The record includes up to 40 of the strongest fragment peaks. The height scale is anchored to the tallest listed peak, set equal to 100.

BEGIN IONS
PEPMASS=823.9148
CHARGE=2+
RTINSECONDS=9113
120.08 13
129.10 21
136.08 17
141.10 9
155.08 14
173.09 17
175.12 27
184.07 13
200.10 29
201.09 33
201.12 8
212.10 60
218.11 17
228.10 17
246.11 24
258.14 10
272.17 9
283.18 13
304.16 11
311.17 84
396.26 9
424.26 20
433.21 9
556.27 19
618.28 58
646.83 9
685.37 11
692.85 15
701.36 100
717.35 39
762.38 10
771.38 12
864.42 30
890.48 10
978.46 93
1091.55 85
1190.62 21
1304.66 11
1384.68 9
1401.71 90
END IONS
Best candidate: (+57.02)-STPNVINFVGQEER
Estimated confidence: likely
Precursor neutral mass: 1645.815 Da
Fragment annotation:
* 120.08 = immonium F
* 175.12 = y1
* 212.10 = internal-PN
* 218.11 = a2
* 228.10 = b2-H2O
* 246.11 = b2
* 304.16 = y2
* 311.17 = internal-PNV
* 424.26 = internal-PNVI
* 433.21 = y3
* 556.27 = b5
* 618.28 = y5
* 685.37 = internal-PNVINF
* 692.85 = y12-NH3^2
* 701.36 = y12^2
* 717.35 = y6
* 864.42 = y7
* 978.46 = y8
* 1091.55 = y9
* 1190.62 = y10
* 1304.66 = y11
* 1384.68 = y12-NH3
* 1401.71 = y12

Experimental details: Enzyme used for proteolysis: trypsin. Instrument: Q Exactive (fragmentation by HCD).